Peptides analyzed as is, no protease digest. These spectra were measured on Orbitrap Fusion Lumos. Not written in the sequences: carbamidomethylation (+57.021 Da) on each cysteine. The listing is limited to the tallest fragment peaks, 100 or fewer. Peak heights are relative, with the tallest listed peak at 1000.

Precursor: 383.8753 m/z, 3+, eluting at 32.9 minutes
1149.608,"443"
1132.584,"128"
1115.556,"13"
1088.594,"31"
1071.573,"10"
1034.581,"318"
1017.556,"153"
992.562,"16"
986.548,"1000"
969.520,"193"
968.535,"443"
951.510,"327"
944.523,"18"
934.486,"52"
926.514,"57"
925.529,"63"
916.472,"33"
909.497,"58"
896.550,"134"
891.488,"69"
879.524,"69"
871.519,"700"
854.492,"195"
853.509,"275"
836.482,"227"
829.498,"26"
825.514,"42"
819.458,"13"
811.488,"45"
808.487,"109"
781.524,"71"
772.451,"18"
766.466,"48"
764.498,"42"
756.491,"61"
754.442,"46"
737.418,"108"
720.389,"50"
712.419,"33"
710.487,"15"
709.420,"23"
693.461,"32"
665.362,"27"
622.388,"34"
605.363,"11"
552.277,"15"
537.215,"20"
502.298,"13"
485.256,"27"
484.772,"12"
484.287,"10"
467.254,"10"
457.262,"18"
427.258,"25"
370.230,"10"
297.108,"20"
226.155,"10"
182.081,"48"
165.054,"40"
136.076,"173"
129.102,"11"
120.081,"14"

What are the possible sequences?
DGRRIRVDY (firm)

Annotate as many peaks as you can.
136.076 [Y immonium]; 182.081 [y1+]; 297.108 [y2+]; 370.230 [GRR internal]; 427.258 [b7++]; 457.262 [a4+]; 484.287 [IRVD internal]; 484.772 [b8++]; 485.256 [b4+]; 552.277 [y4+]; 665.362 [y5+]; 737.418 [b6-NH3+]; 754.442 [b6+]; 825.514 [a7+]; 836.482 [b7-NH3+]; 853.509 [b7+]; 951.510 [b8-NH3+]; 968.535 [b8+]; 1017.556 [y8-NH3+]; 1034.581 [y8+]; 1149.608 [precursor+]